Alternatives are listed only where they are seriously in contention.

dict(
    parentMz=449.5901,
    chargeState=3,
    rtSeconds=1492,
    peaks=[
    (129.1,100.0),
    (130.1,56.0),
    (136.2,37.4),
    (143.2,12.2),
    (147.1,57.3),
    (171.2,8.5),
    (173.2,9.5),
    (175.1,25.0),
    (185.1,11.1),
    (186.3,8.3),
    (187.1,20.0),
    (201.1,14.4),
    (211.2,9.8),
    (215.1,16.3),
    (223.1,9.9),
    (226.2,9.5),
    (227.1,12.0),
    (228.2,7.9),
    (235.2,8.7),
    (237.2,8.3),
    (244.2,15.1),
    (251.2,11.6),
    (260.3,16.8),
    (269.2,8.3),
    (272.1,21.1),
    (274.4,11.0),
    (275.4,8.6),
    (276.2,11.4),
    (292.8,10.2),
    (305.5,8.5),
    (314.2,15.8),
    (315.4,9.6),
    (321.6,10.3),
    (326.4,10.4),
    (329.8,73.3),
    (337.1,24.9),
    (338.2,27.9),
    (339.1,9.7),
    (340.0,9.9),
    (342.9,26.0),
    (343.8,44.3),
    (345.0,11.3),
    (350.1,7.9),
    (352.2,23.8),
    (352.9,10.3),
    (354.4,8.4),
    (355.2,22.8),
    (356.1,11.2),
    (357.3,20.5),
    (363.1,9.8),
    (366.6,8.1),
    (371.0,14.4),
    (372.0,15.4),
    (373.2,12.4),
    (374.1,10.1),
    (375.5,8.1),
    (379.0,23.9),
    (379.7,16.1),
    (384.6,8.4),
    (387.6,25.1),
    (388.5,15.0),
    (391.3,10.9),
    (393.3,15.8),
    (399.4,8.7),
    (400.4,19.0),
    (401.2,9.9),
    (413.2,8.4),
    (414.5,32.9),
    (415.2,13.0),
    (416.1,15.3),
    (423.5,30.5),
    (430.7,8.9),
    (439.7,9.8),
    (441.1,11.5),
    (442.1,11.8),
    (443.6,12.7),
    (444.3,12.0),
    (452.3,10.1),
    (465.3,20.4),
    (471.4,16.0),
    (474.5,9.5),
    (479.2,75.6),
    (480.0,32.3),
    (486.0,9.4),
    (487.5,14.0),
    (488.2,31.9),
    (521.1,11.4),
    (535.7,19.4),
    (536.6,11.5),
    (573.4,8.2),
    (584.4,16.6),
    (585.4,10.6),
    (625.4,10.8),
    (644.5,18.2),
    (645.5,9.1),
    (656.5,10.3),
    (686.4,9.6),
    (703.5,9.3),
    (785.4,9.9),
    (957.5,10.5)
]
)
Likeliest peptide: QSRPPHAAELLK
Certainty: 0.99
Molecular formula: C59H99N19O17
Mass error: +1.4 ppm
Residues whose order the peaks leave open: Q1-P5, E9-L10
Fragment ions:
* 129.1 = y1-H2O
* 147.1 = y1
* 414.5 = b8-H2O++
* 488.2 = y9++ or b9++
* 423.5 = b8++
* 352.2 = b6++
* 644.5 = y6
* 260.3 = y2
* 391.3 = y7++
* 703.5 = b6
* 645.5 = y6 M+1
* 235.2 = b4++ or b6+++
* 573.4 = y5

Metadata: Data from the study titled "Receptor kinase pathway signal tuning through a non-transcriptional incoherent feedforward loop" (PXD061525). The sample was taken from Arabidopsis thaliana. Conditions of this sample: treatment: mock; material: seedlings; time: 2 h treatment; extract: anti-GFP immunoprecipitate, MAKR5 gel band 60-100 kDa. Digestion: trypsin. Which instrument? Orbitrap Fusion. Fragments were measured at unit resolution, so match them within 0.5 m/z.